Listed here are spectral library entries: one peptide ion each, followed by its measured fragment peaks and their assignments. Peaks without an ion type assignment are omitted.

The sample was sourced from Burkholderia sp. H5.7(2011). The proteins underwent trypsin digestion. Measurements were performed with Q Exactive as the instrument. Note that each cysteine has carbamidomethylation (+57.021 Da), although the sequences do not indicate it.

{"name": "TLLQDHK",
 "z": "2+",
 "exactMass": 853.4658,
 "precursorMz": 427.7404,
 "mzs": [74.061, 84.045, 84.081, 86.097, 88.040, 101.071, 110.071, 129.102, 130.086, 147.112, 187.144, 215.139, 284.171, 377.216, 399.198, 494.235, 510.227, 527.254, 640.339],
 "intensities": [18.04, 5.57, 26.63, 48.60, 3.63, 20.65, 14.38, 28.26, 6.02, 16.05, 100.00, 26.70, 16.85, 4.93, 3.78, 6.34, 3.40, 5.65, 48.20],
 "ann": ["a1", "imm Q-NH3", "imm K-NH3", "imm L/I", "imm D", "imm Q", "imm H", "y1-H2O", "y1-NH3", "y1", "a2", "b2", "y2", "y6(2+)", "y3", "internal LQDH", "y4-NH3", "y4", "y5"]}
Assignment confidence: 0.99

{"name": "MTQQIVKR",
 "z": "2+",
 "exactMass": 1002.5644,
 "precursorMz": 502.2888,
 "mzs": [74.061, 84.045, 84.081, 86.097, 101.071, 104.053, 175.119, 205.100, 303.211, 377.735, 402.278, 436.768, 493.283, 493.778, 515.362, 643.425, 754.451, 771.482],
 "intensities": [14.16, 15.37, 17.49, 68.80, 56.98, 79.49, 66.21, 64.26, 16.81, 36.96, 42.21, 71.88, 17.32, 12.85, 60.64, 100.00, 22.58, 95.80],
 "ann": ["imm T", "imm Q-NH3", "imm K-NH3", "imm L/I", "imm Q", "imm M", "y1", "a2", "y2", "y6-NH3(2+)", "y3", "y7(2+)", "prec-H2O(2+)", "prec-NH3(2+)", "y4", "y5", "y6-NH3", "y6"]}
Assignment confidence: 0.99

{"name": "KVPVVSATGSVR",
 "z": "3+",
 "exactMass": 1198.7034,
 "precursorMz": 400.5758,
 "mzs": [84.081, 158.093, 175.119, 228.171, 251.143, 257.162, 274.187, 296.198, 296.693, 330.179, 359.194, 361.221, 396.299, 407.266, 418.241, 424.293, 495.367, 519.289, 523.362, 572.316, 590.326, 659.346, 677.358, 758.416],
 "intensities": [87.55, 22.43, 76.95, 14.29, 10.13, 10.59, 9.32, 47.05, 11.43, 10.40, 30.01, 16.39, 12.88, 12.02, 100.00, 48.73, 9.18, 92.04, 14.07, 13.20, 29.25, 42.33, 51.85, 34.41],
 "ann": ["imm K-NH3", "y1-NH3", "y1", "b2", "y5-H2O(2+)", "y2-NH3", "y2", "internal VPV", "b6-H2O(2+)", "y7-H2O(2+)", "internal VSAT", "y3", "a4", "b4-NH3", "y4", "b4", "a5", "y5", "b5", "y6-H2O", "y6", "y7-H2O", "y7", "y8-H2O"]}
Assignment confidence: 0.99

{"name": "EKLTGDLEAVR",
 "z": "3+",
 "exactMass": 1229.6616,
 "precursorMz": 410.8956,
 "mzs": [86.097, 88.040, 102.056, 143.118, 158.093, 171.113, 173.057, 175.119, 215.139, 240.135, 243.134, 257.161, 258.144, 274.187, 328.200, 345.225, 353.220, 371.231, 387.188, 454.263, 456.257, 474.268, 511.293, 587.356, 626.316, 644.326, 739.404],
 "intensities": [100.00, 4.79, 18.19, 4.98, 8.47, 3.41, 2.47, 46.73, 5.56, 11.82, 3.31, 4.18, 3.85, 12.00, 2.63, 54.83, 6.99, 5.35, 3.84, 6.21, 16.28, 51.66, 3.79, 6.37, 14.81, 11.94, 3.28],
 "ann": ["imm L/I", "imm D", "a1", "internal AV-CO", "y1-NH3", "internal AV", "internal GD", "y1", "internal LT", "b2-H2O", "internal LE", "y2-NH3", "b2", "y2", "y3-NH3", "y3", "b3-H2O", "b3", "internal LTGD", "b4-H2O", "y4-H2O", "y4", "b5-H2O", "y5", "b6-H2O", "b6", "b7-H2O"]}
Assignment confidence: 0.99

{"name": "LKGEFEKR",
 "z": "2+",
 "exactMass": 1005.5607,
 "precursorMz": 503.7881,
 "mzs": [84.045, 84.081, 86.097, 102.055, 120.081, 175.119, 225.160, 242.186, 303.214, 432.258, 438.738, 447.246, 495.281, 579.328, 708.372, 765.390],
 "intensities": [4.91, 62.68, 51.58, 4.61, 5.95, 49.86, 11.50, 22.56, 47.03, 5.42, 9.24, 14.69, 4.87, 19.47, 7.81, 100.00],
 "ann": ["imm E-H2O", "imm K-NH3", "imm L/I", "imm E", "imm F", "y1", "b2-NH3", "b2", "y2", "y3", "y7-NH3(2+)", "y7(2+)", "prec-NH3(2+)", "y4", "y5", "y6"]}
Assignment confidence: 0.99